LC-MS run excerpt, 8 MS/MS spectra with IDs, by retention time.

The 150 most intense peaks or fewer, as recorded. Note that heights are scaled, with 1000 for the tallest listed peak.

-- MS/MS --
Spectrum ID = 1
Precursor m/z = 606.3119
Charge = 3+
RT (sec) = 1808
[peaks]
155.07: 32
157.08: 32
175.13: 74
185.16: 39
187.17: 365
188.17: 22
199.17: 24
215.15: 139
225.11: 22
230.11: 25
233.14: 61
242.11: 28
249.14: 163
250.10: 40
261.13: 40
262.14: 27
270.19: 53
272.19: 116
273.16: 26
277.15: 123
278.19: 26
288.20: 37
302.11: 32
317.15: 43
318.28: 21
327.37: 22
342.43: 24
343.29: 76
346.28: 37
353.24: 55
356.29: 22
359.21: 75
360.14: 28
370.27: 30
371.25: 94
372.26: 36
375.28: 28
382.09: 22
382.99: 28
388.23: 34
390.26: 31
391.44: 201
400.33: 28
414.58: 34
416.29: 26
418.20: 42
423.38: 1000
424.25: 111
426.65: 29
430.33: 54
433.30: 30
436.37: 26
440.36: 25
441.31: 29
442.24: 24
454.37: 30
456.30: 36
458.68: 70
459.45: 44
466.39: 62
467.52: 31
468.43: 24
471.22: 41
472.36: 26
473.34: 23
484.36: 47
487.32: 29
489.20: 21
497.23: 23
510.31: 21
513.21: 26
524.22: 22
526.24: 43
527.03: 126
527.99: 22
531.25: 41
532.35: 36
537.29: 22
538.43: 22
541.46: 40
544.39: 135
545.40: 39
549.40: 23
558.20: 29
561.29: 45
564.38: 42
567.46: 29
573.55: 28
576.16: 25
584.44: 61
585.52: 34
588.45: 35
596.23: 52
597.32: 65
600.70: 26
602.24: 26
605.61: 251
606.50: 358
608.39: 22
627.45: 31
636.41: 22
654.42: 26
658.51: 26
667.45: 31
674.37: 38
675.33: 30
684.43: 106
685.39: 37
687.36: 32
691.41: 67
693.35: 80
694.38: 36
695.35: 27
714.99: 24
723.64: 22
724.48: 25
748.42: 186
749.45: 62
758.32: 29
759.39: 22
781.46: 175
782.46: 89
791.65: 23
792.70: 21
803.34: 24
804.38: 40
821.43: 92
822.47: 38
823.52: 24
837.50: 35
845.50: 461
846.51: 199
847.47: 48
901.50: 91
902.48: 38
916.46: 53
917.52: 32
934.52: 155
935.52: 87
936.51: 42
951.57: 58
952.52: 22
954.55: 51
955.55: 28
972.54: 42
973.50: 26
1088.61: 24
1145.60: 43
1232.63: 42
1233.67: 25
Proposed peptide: TIGVLTSGGDAPGM[Oxidation]NAAIR
Match confidence: almost certain, 99%
Bond coverage: 16 of 18; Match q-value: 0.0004; Source protein: ATP-dependent 6-phosphofructokinase (pfkA, B8I6U8); Species: Ruminiclostridium cellulolyticum; Observed mass: 1815.914 Da
Annotation: 423.38 -> y8++, 845.50 -> y8+, 187.17 -> a2+, 846.51 -> y8+ 13C, 748.42 -> y7+, 215.15 -> b2+, 544.39 -> y5+, 272.19 -> b3+, 371.25 -> b4+, 901.50 -> b10+, 359.21 -> y3+, 175.13 -> y1+, 691.41 -> y6+, 749.45 -> y7+ 13C, 430.33 -> y4+, 916.46 -> y9+, 484.36 -> b5+, 1145.60 -> y12+, 972.54 -> b11+, 1232.63 -> y13+, 545.40 -> y5+ 13C, 902.48 -> b10+ 13C, 288.20 -> y2+, 917.52 -> y9+ 13C, 973.50 -> b11+ 13C, 1233.67 -> y13+ 13C, 1088.61 -> y11+

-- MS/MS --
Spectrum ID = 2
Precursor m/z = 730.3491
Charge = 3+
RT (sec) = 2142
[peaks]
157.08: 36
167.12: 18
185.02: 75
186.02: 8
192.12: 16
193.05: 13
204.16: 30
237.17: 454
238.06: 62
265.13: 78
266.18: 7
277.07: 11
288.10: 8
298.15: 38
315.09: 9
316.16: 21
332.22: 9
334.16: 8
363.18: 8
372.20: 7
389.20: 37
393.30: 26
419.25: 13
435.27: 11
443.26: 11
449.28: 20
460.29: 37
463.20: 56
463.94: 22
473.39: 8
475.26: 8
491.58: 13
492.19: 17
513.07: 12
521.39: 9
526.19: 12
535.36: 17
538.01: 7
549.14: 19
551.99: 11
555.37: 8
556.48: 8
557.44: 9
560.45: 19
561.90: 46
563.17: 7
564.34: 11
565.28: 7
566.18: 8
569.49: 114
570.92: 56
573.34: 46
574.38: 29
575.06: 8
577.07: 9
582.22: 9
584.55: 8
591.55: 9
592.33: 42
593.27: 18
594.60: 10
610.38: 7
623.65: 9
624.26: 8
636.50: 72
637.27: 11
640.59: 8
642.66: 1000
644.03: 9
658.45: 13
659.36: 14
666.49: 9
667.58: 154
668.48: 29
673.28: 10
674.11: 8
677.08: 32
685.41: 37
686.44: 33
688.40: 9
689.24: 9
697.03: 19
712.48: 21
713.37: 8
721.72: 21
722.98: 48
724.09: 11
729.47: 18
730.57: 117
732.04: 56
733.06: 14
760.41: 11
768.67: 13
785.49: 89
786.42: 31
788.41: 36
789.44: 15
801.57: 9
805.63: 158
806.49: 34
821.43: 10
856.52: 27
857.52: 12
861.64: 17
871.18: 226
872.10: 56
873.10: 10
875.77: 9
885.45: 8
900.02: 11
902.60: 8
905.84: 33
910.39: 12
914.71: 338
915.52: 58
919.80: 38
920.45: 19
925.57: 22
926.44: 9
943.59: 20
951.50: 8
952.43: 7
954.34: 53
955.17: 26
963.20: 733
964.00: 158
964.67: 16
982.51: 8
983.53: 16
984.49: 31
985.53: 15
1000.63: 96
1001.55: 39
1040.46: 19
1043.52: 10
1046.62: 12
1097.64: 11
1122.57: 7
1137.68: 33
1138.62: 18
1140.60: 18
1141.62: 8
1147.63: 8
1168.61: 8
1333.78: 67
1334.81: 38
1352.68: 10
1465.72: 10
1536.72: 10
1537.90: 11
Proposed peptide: TYPSMFEPVHGSAPDIAGQGK
Match confidence: almost certain, 99%
Bond coverage: 12 of 20; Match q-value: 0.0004; Source protein: 3-IPM-DH (Ccel_2567, B8I6Q3); Species: Ruminiclostridium cellulolyticum; Observed mass: 2188.025 Da
Annotation: 642.66 -> y19+++, 963.20 -> y19++, 237.17 -> a2+, 914.71 -> y18++, 871.18 -> y17++, 805.63 -> y16++, 667.58 -> y14++ or b12++, 569.49 -> y12++, 1000.63 -> y11+, 785.49 -> y8+, 265.13 -> b2+, 722.98 -> y15-H2O++, 573.34 -> y6+, 1001.55 -> y11+ 13C, 460.29 -> y5+, 389.20 -> y4+, 1137.68 -> y12+, 984.49 -> b19-H2O++, 786.42 -> y8+ 13C, 204.16 -> y2+, 393.30 -> y8++, 943.59 -> y10+, 1138.62 -> y12+ 13C

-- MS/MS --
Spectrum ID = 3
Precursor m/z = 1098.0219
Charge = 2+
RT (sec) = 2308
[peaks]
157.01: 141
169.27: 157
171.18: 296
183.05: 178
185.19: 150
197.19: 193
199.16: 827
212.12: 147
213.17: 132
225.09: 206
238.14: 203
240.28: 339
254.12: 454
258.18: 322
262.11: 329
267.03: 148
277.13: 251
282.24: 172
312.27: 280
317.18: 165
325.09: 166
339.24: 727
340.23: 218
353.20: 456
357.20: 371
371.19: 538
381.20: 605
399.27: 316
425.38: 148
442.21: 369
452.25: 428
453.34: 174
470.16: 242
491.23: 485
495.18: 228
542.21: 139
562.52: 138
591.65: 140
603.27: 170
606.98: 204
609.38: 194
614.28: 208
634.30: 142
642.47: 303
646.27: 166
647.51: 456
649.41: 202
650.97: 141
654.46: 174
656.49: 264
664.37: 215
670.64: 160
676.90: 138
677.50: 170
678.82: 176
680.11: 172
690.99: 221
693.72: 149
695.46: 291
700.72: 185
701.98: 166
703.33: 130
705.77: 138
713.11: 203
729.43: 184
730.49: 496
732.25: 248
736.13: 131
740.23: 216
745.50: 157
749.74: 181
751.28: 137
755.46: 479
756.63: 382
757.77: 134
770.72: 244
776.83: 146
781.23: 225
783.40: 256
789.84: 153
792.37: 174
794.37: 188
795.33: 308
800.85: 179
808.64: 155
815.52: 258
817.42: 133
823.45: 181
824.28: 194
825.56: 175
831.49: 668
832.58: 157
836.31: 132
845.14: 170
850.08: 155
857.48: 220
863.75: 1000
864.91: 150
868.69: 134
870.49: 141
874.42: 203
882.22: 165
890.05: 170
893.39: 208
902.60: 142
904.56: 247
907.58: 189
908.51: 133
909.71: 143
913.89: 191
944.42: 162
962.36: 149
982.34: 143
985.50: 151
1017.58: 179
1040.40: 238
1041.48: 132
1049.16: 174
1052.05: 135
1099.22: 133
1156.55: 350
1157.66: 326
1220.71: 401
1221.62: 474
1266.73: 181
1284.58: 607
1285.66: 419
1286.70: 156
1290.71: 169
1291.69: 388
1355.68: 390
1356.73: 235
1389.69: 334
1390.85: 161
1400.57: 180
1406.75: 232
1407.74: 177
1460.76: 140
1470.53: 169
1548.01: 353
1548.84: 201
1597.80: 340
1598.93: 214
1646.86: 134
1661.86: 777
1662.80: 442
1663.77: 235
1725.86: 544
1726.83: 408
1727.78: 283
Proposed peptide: VVISAPSADAPM[Oxidation]FVM[Oxidation]GVNDDK
Match confidence: almost certain, 99%
Bond coverage: 14 of 20; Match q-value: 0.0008; Source protein: Glyceraldehyde-3-phosphate dehydrogenase (Ccel_2275, B8I4V8); Species: Ruminiclostridium cellulolyticum; Observed mass: 2194.029 Da
Annotation: 863.75 -> y16++, 199.16 -> b2+, 1284.58 -> y11+, 381.20 -> b4-H2O+, 1725.86 -> y16+, 491.23 -> y4+, 647.51 -> y6+, 452.25 -> b5-H2O+, 1285.66 -> y11+ 13C, 1726.83 -> y16+ 13C, 1355.68 -> y12+, 262.11 -> y2+, 399.27 -> b4+, 171.18 -> a2+, 312.27 -> b3+, 1040.40 -> y9+, 1356.73 -> y12+ 13C, 893.39 -> y8+, 794.37 -> y7+, 654.46 -> b7+, 453.34 -> b5-H2O+ 13C, 1470.53 -> y13+, 1041.48 -> y9+ 13C

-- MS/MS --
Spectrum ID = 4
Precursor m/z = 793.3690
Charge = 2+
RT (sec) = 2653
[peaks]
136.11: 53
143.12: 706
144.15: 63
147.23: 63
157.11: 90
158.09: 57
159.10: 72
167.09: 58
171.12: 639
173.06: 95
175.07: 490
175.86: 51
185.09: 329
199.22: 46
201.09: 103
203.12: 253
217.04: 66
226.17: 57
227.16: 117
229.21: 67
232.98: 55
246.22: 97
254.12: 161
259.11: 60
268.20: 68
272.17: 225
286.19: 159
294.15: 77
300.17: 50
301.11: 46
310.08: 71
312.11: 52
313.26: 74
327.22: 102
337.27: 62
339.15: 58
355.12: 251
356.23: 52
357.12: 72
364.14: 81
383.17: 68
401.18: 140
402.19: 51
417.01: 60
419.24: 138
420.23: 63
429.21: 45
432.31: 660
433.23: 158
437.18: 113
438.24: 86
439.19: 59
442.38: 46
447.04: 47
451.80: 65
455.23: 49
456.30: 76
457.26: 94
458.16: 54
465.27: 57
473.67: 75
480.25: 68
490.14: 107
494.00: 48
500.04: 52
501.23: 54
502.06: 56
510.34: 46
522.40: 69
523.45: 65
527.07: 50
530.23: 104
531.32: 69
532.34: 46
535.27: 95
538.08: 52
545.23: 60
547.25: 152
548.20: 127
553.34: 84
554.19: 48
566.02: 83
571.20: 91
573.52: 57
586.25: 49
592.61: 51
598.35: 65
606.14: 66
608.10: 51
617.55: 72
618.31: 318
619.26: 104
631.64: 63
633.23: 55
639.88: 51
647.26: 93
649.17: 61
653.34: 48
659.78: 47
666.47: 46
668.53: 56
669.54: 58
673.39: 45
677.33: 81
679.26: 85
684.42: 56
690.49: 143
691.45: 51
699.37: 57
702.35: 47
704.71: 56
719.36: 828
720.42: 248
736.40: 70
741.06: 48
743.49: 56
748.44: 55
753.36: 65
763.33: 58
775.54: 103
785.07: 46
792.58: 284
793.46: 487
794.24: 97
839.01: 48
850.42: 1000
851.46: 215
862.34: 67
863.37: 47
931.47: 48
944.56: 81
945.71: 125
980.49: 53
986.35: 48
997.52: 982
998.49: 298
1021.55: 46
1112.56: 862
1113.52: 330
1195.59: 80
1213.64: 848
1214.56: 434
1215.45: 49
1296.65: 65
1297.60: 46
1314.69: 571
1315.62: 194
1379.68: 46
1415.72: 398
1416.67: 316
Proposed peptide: AVTTTDFMTADWAR
Match confidence: almost certain, 99%
Bond coverage: 12 of 13; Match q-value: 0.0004; Source protein: GMP synthase [glutamine-hydrolyzing] (guaA, B8I4P0); Species: Ruminiclostridium cellulolyticum; Observed mass: 1584.723 Da
Annotation: 850.42 -> y7+, 997.52 -> y8+, 1112.56 -> y9+, 1213.64 -> y10+, 719.36 -> y6+, 143.12 -> a2+, 432.31 -> y3+, 171.12 -> b2+, 1314.69 -> y11+, 175.07 -> y1+, 1214.56 -> y10+ 13C, 1415.72 -> y12+, 1113.52 -> y9+ 13C, 618.31 -> y5+, 1416.67 -> y12+ 13C, 998.49 -> y8+ 13C, 720.42 -> y6+ 13C, 272.17 -> b3+, 851.46 -> y7+ 13C, 1315.62 -> y11+ 13C, 254.12 -> b3-H2O+, 433.23 -> y3+ 13C, 547.25 -> y4+, 530.23 -> y4-NH3+, 619.26 -> y5+ 13C, 246.22 -> y2+, 457.26 -> b5-NH3+, 157.11 -> y1-H2O+, 1195.59 -> y10-H2O+, 456.30 -> b5-H2O+, 159.10 -> Imm-W, 736.40 -> b7+, 229.21 -> y2-NH3+, 1296.65 -> y11-H2O+, 980.49 -> y8-NH3+, 702.35 -> y6-NH3+, 1021.55 -> b10-H2O+

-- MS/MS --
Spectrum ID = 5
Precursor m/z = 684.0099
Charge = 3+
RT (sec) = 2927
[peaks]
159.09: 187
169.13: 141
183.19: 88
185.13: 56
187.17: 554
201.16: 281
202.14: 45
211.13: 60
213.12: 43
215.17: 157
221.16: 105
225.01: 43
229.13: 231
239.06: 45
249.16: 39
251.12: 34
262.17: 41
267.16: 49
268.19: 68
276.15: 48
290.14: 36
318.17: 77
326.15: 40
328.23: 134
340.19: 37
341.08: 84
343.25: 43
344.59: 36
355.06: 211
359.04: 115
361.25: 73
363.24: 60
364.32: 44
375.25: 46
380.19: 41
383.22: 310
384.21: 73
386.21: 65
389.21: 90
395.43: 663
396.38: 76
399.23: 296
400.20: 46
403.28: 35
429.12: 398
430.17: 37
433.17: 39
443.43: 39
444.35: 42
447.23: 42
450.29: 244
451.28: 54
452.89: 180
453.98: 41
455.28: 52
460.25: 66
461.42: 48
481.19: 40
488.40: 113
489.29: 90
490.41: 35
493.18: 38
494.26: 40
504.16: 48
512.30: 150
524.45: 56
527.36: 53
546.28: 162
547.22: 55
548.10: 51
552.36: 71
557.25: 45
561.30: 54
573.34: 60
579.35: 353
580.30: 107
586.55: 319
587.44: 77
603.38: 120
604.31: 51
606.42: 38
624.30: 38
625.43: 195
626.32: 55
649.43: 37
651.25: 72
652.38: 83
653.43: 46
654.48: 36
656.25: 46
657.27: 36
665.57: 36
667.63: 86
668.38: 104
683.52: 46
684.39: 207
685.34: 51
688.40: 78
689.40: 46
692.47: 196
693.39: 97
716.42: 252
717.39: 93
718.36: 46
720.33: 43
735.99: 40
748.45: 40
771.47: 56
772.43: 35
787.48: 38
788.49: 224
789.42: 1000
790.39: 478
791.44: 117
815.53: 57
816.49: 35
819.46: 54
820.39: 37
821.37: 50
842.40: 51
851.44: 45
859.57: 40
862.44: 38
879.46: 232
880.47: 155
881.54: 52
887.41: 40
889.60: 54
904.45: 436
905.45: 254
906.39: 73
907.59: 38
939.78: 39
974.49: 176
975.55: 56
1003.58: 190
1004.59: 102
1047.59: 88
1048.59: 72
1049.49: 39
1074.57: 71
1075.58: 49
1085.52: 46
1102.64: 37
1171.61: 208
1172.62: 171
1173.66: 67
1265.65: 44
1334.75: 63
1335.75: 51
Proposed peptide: DIVAM[Oxidation]GIYPAVDPLESTSR
Match confidence: almost certain, 99%
Bond coverage: 16 of 18; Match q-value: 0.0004; Source protein: ATP synthase subunit beta (atpD, B8I579); Species: Ruminiclostridium cellulolyticum; Observed mass: 2049.008 Da
Annotation: 789.42 -> y7+, 395.43 -> y7++, 790.39 -> y7+ 13C, 904.45 -> y8+, 579.35 -> y5+, 586.55 -> y11++, 399.23 -> b4+, 201.16 -> a2+, 905.45 -> y8+ 13C, 716.42 -> b7+, 450.29 -> y4+, 879.46 -> b8+, 229.13 -> b2+, 1171.61 -> y11+, 692.47 -> y6+, 1003.58 -> y9+, 452.89 -> y8++, 1172.62 -> y11+ 13C, 546.28 -> b5+, 880.47 -> b8+ 13C, 328.23 -> b3+, 603.38 -> b6+, 580.30 -> y5+ 13C, 1004.59 -> y9+ 13C, 693.39 -> y6+ 13C, 717.39 -> b7+ 13C, 1047.59 -> b10+, 1048.59 -> b10+ 13C, 1074.57 -> y10+, 1334.75 -> y12+, 363.24 -> y3+, 211.13 -> b2-H2O+, 771.47 -> y7-H2O+, 547.22 -> b5+ 13C, 451.28 -> y4+ 13C, 561.30 -> y5-H2O+, 604.31 -> b6+ 13C, 1335.75 -> y12+ 13C, 1075.58 -> y10+ 13C, 400.20 -> b4+ 13C, 262.17 -> y2+

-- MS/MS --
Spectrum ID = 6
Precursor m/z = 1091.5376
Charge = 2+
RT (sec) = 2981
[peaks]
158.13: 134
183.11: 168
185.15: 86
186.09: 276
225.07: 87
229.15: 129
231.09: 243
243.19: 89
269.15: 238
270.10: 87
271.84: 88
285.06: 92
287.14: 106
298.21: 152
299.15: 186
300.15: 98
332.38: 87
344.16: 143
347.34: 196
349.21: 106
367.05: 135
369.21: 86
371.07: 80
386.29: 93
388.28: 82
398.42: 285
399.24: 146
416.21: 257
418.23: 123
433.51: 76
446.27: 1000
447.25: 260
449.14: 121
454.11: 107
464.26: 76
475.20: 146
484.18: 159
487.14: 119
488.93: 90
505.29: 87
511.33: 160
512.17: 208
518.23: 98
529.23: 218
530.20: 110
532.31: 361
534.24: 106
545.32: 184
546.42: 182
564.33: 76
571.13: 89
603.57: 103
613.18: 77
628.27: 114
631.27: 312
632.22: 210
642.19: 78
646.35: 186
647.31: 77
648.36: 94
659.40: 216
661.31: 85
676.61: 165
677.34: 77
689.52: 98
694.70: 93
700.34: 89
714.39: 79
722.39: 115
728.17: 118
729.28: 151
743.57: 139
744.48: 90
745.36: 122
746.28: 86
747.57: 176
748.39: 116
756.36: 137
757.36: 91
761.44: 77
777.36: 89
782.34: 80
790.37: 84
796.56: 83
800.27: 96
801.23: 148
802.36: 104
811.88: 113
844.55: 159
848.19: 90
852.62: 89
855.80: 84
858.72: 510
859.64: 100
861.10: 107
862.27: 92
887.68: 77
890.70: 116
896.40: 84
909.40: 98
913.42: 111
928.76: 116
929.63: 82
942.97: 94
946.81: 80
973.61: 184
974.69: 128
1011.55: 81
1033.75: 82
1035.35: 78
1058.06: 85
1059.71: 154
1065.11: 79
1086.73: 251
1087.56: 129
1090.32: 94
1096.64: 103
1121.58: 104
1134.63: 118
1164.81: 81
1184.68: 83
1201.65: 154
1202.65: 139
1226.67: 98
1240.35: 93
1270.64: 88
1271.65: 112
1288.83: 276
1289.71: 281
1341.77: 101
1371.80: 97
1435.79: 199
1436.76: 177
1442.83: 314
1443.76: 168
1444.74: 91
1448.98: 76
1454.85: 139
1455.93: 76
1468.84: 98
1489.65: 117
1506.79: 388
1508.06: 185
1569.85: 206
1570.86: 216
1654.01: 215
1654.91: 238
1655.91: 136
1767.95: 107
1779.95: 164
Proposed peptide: NATELFAM[Oxidation]SDIDGGLVGGASLK
Match confidence: almost certain, 99%
Bond coverage: 16 of 21; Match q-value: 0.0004; Source protein: Multifunctional fusion protein (tpiA, B8I4U5); Species: Ruminiclostridium cellulolyticum; Observed mass: 2181.061 Da
Annotation: 858.72 -> y10+, 1506.79 -> y16+, 532.31 -> y6+, 631.27 -> y7+, 1289.71 -> y14+ 13C, 186.09 -> b2+, 1288.83 -> y14+, 416.21 -> b4+, 1086.73 -> y12+, 1654.91 -> y17+ 13C, 269.15 -> b3-H2O+, 529.23 -> b5+, 659.40 -> b6-NH3+, 1654.01 -> y17+, 512.17 -> b5-NH3+, 1435.79 -> y15+, 347.34 -> y3+, 973.61 -> y11+, 1436.76 -> y15+ 13C, 747.57 -> b7+, 511.33 -> b5-H2O+, 1201.65 -> y13+, 729.28 -> b7-H2O+, 475.20 -> y5+, 1202.65 -> y13+ 13C, 158.13 -> a2+, 1087.56 -> y12+ 13C, 974.69 -> y11+ 13C, 418.23 -> y4+, 287.14 -> b3+, 1096.64 -> b10+, 859.64 -> y10+ 13C, 648.36 -> a6+, 243.19 -> y2-NH3+, 388.28 -> a4+

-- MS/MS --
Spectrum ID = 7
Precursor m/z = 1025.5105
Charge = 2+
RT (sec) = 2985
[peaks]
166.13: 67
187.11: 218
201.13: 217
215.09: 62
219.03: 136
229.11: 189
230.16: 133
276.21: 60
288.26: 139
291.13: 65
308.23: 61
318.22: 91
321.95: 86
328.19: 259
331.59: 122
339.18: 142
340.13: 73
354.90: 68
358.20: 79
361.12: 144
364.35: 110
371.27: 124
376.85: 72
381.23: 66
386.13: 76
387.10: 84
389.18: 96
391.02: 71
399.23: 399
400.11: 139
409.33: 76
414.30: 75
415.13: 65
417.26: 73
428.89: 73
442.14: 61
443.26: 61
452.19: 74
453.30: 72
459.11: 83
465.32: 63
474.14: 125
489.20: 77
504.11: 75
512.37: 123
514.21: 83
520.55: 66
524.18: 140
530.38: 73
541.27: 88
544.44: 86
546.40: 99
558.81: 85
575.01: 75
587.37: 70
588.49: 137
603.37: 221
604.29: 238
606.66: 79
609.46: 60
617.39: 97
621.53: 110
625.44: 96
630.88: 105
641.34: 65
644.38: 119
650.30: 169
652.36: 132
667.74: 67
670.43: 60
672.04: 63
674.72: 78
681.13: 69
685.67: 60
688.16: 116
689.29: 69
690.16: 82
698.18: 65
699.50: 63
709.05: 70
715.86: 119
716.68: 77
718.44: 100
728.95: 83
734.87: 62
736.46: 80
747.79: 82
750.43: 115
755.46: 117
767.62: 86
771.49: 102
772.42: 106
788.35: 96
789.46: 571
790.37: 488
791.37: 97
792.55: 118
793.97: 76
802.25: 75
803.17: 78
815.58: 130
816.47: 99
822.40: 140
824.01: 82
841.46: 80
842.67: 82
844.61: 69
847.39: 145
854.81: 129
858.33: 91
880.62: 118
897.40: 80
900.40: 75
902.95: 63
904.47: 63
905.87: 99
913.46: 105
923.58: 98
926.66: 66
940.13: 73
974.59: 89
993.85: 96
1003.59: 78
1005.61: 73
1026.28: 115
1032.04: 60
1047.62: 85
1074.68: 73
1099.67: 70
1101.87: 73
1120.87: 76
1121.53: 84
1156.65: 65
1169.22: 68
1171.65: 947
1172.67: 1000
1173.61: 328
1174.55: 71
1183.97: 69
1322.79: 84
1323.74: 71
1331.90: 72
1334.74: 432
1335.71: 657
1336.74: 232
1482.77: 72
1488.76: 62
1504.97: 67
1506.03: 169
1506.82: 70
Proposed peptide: DIVAM[Oxidation]GIYPAVDPLESTSR
Match confidence: almost certain, 99%
Bond coverage: 11 of 18; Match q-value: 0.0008; Source protein: ATP synthase subunit beta (atpD, B8I579); Species: Ruminiclostridium cellulolyticum; Observed mass: 2049.006 Da
Annotation: 1171.65 -> y11+, 789.46 -> y7+, 1334.74 -> y12+, 399.23 -> b4+, 328.19 -> b3+, 603.37 -> b6+, 201.13 -> a2+, 229.11 -> b2+, 400.11 -> b4+ 13C, 371.27 -> a4+, 772.42 -> y7-NH3+, 771.49 -> y7-H2O+, 546.40 -> b5+, 1047.62 -> b10+, 1003.59 -> y9+, 1074.68 -> y10+, 381.23 -> b4-H2O+, 904.47 -> y8+

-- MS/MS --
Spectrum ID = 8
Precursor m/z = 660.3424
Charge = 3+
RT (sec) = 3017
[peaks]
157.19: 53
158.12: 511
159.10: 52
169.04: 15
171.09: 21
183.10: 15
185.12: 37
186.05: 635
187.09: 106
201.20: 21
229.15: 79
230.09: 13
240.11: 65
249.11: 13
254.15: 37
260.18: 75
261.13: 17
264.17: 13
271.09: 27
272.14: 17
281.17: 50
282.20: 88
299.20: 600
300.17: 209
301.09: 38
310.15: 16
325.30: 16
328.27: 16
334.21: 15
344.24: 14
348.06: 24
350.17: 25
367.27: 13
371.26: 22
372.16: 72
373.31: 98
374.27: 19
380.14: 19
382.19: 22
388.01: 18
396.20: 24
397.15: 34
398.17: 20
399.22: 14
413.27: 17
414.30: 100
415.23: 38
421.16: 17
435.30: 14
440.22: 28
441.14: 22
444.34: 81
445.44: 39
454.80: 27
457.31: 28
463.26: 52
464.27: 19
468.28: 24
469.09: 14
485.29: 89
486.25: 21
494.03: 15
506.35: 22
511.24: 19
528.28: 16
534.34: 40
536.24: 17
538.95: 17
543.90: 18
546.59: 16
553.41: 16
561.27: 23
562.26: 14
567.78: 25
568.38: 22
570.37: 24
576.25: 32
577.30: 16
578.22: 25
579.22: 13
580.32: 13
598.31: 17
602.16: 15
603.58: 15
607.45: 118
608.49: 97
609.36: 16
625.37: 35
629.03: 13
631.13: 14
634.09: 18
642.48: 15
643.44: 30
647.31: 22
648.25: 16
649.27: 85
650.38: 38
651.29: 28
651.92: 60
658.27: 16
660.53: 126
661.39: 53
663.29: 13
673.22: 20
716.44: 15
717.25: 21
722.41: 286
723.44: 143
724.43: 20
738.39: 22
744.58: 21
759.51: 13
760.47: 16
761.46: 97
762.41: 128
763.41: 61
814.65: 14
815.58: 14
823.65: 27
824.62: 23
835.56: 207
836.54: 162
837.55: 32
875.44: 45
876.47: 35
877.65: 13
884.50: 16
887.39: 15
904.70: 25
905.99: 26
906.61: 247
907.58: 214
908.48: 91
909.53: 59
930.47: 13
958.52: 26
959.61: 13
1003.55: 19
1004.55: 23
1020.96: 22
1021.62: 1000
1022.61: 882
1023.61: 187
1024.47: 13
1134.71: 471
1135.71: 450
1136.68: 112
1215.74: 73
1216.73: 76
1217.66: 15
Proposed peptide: AVYPGINENIFTVEDAVK
Match confidence: highly likely, 90%
Bond coverage: 6 of 17; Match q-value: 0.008; Source protein: Energy-coupling factor transporter ATP-binding protein EcfA2 (Ccel_0791, B8I812); Species: Ruminiclostridium cellulolyticum; Observed mass: 1978.005 Da
Annotation: 1021.62 -> y9+, 299.20 -> y3-H2O+, 414.30 -> y4-H2O+, 761.46 -> y7+, 908.48 -> y8+, 909.53 -> y8+ 13C, 958.52 -> b9+, 561.27 -> y5+, 568.38 -> y10++, 171.09 -> b2+, 959.61 -> b9+ 13C

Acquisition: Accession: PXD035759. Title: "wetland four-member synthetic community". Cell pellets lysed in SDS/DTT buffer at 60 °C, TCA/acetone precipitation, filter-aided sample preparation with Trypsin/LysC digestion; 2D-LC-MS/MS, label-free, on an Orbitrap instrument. Conditions of this sample: organism: Ruminiclostridium cellulolyticum + Desulfovibrio vulgaris + Methanospirillum hungatei + Methanosaeta concilii; strain: H10 + Hildenborough + JF-1 + GP6; material: cells (quad-culture cell pellet); medium: modified VM medium with 10 g/L cellulose. Protease for the digest: trypsin. Tandem mass spectra were obtained on LTQ Orbitrap Elite by means of HCD fragmentation. The fragment scans are low resolution (about ±0.5 m/z).